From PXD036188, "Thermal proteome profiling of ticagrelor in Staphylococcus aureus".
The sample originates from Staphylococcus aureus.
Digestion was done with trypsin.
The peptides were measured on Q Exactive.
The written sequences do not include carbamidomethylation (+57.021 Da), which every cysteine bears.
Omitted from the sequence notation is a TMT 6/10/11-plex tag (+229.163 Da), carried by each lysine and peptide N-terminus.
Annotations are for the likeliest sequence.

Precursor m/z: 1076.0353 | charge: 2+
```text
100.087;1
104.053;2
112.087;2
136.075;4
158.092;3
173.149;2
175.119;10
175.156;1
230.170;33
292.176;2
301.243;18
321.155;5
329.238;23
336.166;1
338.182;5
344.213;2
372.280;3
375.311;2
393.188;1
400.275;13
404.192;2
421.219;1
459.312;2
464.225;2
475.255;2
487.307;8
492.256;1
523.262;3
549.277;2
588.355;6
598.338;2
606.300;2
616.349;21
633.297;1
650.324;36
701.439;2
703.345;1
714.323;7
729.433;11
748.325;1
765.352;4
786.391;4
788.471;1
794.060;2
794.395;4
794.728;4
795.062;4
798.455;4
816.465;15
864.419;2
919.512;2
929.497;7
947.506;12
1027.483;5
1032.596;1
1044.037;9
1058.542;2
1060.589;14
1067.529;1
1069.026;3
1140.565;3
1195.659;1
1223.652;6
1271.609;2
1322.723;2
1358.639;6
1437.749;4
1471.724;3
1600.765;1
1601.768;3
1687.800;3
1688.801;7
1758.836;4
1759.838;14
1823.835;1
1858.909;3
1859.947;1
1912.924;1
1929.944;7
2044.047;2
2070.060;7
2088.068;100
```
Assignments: y6-CH4SO at 650.324; intact tag at 230.170; b1 at 329.238; b4 at 616.349; a1 at 301.243; b6 at 816.465; b8 at 1060.589; b2 at 400.275; b7 at 947.506; b5 at 729.433; y1 at 175.119; precursor-CH4SO 2+ at 1044.037; b3 at 487.307; b7-H2O at 929.497; y6 at 714.323; a4 at 588.355; b9 at 1223.652; y12-CH4SO at 1358.639; y9-CH4SO at 1027.483; y2 at 338.182; y2-NH3 at 321.155; imm. Y at 136.075; y16-CH4SO at 1758.836; b6-H2O at 798.455; b11 at 1437.749; y7-CH4SO at 765.352; y10-CH4SO at 1140.565; y13-CH4SO at 1471.724; a2 at 372.280; y15-CH4SO at 1687.800; y1-NH3 at 158.092; y5-CH4SO at 549.277; y11-CH4SO at 1271.609; a5 at 701.439; b10 at 1322.723; b4-H2O at 598.338; a7 at 919.512; y8-CH4SO at 864.419; imm. R-NH3 at 112.087; a3 at 459.312; imm. M at 104.053; a6 at 788.471; precursor-NH3 2+ at 1067.529; a8 at 1032.596; y3-CH4SO at 421.219; y14-CH4SO at 1600.765; a9 at 1195.659; y4-CH4SO at 492.256
Proposed peptide: VASELSMIYVDTGAM(+15.99)YR [99%]
PTMs: oxidation on M15
Formula: C91[13C]4H152N21[15N]O30S2
Precursor mass error: -1.4 ppm
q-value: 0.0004
Taxon: Staphylococcus aureus